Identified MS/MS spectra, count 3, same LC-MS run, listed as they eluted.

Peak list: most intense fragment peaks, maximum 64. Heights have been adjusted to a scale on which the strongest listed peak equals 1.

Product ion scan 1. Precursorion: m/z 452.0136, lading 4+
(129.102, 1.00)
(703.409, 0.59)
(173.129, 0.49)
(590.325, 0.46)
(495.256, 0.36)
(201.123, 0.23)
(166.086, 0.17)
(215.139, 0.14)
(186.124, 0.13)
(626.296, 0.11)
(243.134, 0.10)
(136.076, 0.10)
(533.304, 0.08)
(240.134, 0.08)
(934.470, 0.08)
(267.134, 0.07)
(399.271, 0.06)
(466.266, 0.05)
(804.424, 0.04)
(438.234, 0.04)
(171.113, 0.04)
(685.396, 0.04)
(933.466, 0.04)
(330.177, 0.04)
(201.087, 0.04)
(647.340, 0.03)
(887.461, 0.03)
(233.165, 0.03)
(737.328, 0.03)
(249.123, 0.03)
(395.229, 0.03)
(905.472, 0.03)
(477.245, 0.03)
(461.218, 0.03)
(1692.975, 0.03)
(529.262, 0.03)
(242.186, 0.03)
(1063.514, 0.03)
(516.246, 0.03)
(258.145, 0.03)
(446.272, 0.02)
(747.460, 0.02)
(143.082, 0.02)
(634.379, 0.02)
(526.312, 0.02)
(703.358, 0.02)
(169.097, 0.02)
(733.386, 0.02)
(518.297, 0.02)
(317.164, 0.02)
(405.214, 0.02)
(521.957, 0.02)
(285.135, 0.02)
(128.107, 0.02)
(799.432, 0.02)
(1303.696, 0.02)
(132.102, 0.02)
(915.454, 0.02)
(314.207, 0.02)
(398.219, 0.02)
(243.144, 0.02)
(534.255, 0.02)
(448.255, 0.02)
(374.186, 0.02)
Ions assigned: 166.09 y1+ | 242.19 b2+ | 249.12 y2-H2O+ | 267.13 y2+ | 395.23 y3+ | 448.26 y4-H2O+ | 466.27 y4+ | 521.96 y14+++ | 1303.70 y12+
Putative peptide: IKIFHGLKSTDVAKTF
Conf.: very likely
Explained intensity: 8%; Bonds covered: 6 of 15; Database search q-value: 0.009
Further peaks fit a co-eluting peptide: IEKFEKEAAEMGKGSF (4+, m/z 450.98): 243.13 b2+ | 438.23 y4+ | 495.26 y5+ | 518.30 b4+ | 626.30 y6+ | 647.34 b5+

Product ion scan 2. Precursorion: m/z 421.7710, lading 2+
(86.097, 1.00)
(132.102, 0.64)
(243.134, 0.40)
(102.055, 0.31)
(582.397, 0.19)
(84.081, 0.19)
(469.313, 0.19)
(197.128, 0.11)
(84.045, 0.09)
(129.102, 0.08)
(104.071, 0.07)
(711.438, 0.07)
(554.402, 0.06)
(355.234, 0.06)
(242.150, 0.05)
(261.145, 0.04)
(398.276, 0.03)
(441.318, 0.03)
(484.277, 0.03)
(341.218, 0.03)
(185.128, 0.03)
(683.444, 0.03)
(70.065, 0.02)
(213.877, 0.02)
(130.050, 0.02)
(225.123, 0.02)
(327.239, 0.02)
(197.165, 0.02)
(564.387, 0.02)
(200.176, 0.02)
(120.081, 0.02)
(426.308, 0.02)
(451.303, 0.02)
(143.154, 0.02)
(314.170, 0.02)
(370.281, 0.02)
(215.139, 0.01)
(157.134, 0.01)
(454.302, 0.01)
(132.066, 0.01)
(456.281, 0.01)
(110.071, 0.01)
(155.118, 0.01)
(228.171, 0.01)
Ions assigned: 84.05 imm. E-H2O | 84.08 imm. K-NH3 | 86.10 imm. L/I | 102.06 imm. E | 132.10 y1+ | 157.13 int LA-CO | 185.13 int LA | 200.18 a2+ | 228.17 b2+ | 242.15 int GLA | 243.13 y2-H2O+ | 261.15 y2+ | 314.17 int ALE | 341.22 int VGLA | 355.23 int GLAL | 370.28 a4+ | 398.28 b4+ | 441.32 a5+ | 451.30 b5-H2O+ | 469.31 b5+ | 554.40 a6+ | 564.39 b6-H2O+ | 582.40 b6+ | 683.44 a7+ | 711.44 b7+
Putative peptide: KVGLALEL
Conf.: very likely
Explained intensity: 86%; Bonds covered: 5 of 7; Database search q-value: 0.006

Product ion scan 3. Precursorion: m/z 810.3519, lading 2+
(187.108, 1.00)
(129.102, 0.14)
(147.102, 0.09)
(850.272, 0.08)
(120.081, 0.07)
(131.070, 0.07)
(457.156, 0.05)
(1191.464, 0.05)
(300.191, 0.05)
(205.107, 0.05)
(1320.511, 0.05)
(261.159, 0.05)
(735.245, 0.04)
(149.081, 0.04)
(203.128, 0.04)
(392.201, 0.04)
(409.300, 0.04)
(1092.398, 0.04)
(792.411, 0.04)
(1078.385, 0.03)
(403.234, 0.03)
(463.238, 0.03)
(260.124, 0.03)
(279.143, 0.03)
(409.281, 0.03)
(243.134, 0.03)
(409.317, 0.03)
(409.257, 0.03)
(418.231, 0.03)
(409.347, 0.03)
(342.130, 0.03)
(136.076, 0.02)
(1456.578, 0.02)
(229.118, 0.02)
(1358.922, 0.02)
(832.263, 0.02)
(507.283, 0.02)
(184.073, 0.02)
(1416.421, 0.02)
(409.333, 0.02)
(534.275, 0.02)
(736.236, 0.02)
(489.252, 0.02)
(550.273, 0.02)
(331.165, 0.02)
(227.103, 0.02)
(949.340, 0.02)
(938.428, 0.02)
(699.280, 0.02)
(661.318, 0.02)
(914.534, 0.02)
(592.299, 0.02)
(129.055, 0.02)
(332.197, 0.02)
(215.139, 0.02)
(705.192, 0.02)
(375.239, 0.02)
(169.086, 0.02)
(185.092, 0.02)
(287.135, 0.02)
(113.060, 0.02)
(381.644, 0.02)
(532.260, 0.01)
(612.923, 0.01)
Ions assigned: 136.08 imm. Y | 187.11 y2+ | 215.14 a2+ | 227.10 int EP | 229.12 int VE | 243.13 b2+ | 300.19 y3+ | 342.13 int PED | 457.16 int PEDD | 699.28 b6+ | 735.25 int PEDDYD | 1092.40 b9+ | 1191.46 b10+ | 1320.51 b11+
Putative peptide: IEPEDDYDDVEIPA
Conf.: very likely
Explained intensity: 48%; Bonds covered: 6 of 13; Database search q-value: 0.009
Further peaks fit a co-eluting peptide: FLMAAGSL (1+, m/z 809.42): 261.16 b2+ | 392.20 b3+ | 418.23 y5+ | 463.24 b4+ | 534.28 b5+

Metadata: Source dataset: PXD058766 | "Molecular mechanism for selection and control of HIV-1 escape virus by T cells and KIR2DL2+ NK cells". Species in the dataset: Homo sapiens and Human immunodeficiency virus 1. Recorded for this sample: strain: CD4.221-C*12:02; material: B lymphoblastoid cells; treatment: HIV-1 NL4-3 PolV472A infection; genotype: virus Pol V472A mutant; time: 3 days post infection; extract: HLA class I peptides (W6/32 immunoprecipitation); fraction: odd fraction pool. The peptides were not produced by a protease digestion step. Measured on Q Exactive HF.